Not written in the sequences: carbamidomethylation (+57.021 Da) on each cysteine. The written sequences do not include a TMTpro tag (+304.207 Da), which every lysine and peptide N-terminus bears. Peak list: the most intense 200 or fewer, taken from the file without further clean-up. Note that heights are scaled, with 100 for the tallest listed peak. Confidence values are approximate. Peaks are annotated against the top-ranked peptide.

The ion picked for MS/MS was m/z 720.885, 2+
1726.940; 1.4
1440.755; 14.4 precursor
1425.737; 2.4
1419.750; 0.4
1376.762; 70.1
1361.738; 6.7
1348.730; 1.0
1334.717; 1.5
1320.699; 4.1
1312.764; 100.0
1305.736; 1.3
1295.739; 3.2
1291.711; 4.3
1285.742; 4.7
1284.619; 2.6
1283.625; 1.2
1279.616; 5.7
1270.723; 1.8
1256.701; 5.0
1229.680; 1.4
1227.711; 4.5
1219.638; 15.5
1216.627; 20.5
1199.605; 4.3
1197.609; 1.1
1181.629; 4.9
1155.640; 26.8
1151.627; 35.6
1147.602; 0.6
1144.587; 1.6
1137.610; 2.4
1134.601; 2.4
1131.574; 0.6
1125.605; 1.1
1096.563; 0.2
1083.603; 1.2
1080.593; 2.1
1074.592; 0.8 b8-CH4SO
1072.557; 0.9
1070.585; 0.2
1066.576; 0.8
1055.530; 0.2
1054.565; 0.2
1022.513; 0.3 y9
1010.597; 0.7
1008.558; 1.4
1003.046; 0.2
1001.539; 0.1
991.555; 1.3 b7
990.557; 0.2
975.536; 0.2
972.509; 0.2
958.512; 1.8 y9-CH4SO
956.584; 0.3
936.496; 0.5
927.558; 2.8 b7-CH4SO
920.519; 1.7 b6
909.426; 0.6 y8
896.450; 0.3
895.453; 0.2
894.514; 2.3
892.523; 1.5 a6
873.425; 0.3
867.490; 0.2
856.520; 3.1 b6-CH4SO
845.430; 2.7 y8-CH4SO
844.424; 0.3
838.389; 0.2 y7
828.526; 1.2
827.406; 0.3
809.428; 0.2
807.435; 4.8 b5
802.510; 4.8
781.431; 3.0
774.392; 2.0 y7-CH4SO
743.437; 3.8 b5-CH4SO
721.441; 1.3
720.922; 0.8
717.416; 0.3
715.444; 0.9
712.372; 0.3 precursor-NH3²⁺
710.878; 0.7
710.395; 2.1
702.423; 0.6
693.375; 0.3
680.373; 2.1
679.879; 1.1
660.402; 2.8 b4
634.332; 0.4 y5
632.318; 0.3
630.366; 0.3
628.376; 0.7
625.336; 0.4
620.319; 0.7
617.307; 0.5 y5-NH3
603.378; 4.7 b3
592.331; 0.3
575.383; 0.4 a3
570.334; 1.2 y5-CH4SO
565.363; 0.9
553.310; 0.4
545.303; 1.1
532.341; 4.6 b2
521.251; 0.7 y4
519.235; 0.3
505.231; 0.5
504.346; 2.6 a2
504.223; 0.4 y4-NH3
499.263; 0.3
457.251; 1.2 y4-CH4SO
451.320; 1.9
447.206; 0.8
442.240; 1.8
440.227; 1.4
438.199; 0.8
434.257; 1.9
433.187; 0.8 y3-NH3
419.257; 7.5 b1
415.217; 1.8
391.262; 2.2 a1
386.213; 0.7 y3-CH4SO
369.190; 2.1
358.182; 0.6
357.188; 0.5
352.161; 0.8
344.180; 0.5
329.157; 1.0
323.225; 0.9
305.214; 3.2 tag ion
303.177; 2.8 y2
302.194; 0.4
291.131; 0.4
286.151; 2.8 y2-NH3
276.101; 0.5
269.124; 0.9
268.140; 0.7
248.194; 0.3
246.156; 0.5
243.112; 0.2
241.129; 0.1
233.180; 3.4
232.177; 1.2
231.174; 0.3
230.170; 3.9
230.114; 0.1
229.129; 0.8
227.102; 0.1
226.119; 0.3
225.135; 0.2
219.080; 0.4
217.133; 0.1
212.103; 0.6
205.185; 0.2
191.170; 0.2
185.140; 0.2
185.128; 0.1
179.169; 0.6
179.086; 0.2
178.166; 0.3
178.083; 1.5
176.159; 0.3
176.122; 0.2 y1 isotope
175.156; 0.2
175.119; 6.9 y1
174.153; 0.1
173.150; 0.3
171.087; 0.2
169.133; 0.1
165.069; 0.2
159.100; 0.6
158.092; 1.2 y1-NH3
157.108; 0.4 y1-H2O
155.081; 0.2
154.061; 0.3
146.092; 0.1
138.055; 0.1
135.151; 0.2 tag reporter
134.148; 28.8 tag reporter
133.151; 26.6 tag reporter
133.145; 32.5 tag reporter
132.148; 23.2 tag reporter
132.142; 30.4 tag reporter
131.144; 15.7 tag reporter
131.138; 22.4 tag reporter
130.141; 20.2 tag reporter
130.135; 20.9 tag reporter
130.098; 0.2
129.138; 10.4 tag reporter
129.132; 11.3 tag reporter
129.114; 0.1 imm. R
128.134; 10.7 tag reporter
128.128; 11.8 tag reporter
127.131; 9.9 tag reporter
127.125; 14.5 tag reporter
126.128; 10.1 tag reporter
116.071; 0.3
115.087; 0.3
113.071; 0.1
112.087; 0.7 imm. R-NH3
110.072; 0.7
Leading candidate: NLAGM(+15.99)IAM(+15.99)QR
Probability: 0.90
Molecular formula: C53[13C]7H106N16[15N]2O18S2; Monoisotopic mass: 1439.7549 Da; Cleavages seen: 9 of 9; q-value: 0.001; Protein: Spectrin beta chain, erythrocytic-like (LOC103067093, A0A9F2WA83); Location: 707-716; Taxon: Python bivittatus; Observed mass: 1439.755 Da

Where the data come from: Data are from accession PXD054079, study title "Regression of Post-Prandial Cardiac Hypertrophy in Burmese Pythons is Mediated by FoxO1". The sample originates from Python bivittatus. Recorded for this sample: material: heart ventricle tissue; mixed: pooled feeding timepoints (TMT multiplex). Peptides were produced with trypsin as the protease. The instrument was Q Exactive HF-X. Processing: isotope clusters collapsed and converted to charge 1; other peaks left as measured.